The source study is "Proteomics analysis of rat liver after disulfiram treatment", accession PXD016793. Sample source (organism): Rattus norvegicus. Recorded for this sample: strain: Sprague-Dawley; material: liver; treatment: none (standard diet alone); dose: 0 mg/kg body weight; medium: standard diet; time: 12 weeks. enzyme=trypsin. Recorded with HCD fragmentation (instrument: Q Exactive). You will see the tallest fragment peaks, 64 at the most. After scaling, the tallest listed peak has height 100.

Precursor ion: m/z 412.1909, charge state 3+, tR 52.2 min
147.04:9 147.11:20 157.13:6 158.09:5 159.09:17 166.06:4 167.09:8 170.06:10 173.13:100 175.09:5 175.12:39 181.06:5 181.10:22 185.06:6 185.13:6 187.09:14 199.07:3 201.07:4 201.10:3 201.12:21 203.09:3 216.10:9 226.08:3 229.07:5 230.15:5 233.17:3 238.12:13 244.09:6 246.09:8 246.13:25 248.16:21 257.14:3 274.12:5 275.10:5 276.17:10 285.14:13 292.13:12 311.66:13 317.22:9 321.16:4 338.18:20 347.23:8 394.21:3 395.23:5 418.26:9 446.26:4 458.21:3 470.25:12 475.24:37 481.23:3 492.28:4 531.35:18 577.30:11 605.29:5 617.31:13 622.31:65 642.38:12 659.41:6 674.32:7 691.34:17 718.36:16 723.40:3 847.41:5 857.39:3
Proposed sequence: SWNETFH(cam)TR - 75%
Identified fragments: 175.12 -> y1, 246.13 -> a2, 159.09 -> imm W, 718.36 -> y5, 617.31 -> y4, 470.25 -> y3, 276.17 -> y2, 274.12 -> b2, 847.41 -> y6, 158.09 -> y1-NH3, 481.23 -> y7++